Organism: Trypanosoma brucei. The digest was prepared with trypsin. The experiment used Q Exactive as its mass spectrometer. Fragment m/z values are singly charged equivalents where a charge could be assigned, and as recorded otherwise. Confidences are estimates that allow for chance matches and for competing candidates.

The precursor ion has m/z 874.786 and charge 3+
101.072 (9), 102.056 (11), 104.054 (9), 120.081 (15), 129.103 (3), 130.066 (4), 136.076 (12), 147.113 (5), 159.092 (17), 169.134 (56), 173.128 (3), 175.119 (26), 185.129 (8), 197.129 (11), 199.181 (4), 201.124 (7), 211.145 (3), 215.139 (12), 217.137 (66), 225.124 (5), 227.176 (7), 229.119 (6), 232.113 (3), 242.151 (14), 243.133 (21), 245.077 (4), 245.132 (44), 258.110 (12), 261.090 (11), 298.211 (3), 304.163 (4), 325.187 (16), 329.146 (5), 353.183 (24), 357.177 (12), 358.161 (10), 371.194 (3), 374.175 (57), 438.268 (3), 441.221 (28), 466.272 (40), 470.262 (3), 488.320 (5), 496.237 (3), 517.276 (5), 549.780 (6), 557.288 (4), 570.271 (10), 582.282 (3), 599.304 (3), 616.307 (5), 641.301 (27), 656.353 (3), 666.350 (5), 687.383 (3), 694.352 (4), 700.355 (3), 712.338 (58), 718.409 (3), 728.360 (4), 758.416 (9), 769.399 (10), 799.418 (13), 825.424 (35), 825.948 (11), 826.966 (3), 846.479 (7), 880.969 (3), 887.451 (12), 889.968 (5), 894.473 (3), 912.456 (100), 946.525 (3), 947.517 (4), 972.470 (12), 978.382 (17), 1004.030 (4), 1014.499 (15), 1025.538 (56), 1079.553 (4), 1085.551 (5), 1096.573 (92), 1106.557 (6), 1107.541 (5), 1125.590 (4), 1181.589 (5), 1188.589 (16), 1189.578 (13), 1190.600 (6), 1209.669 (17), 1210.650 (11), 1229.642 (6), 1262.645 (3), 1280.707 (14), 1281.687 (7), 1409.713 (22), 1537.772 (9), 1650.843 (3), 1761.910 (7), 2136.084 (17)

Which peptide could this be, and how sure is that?
1. LMELEDLQLQEALALSIAAEHER, 0.99

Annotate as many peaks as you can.
101.072 Imm-Q
102.056 Imm-E
104.054 Imm-M
173.128 int(LS-CO)
175.119 y1
185.129 int(AL)
201.124 int(LS)
215.139 int(EL-CO)
217.137 a2
225.124 int(EL-H2O)
229.119 int(DL)
242.151 int(LQ)
243.133 int(EL)
245.077 int(ED)
245.132 b2
258.110 int(QE)
261.090 int(ME)
298.211 int(LAL)
304.163 y2
329.146 int(QEA)
353.183 int(LQE-H2O)
357.177 int(DLQ)
358.161 int(LED)
371.194 int(LQE)
374.175 b3
441.221 y3
470.262 int(DLQL)
570.271 y4
616.307 b5
641.301 y5
712.338 y6
769.399 y14 2+
825.424 y7
825.948 y15 2+
880.969 y16-H2O 2+
889.968 y16 2+
912.456 y8
946.525 y17 2+
972.470 b8
1004.030 y18 2+
1025.538 y9
1079.553 y10-NH3
1085.551 b9
1096.573 y10
1209.669 y11
1280.707 y12
1761.910 y16-NH3
2136.084 y19

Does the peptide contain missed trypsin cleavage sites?
No, none.

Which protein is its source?
Cilia- and flagella-associated protein 36 (Tb10.70.1130, Q38B23), residues 162 to 184.

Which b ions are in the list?
b2, b3, b5, b8 and b9.

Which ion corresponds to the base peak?
Ion: y8. m/z: 912.456. Corresponds to the last 8 residues (SIAAEHER), charge 1+.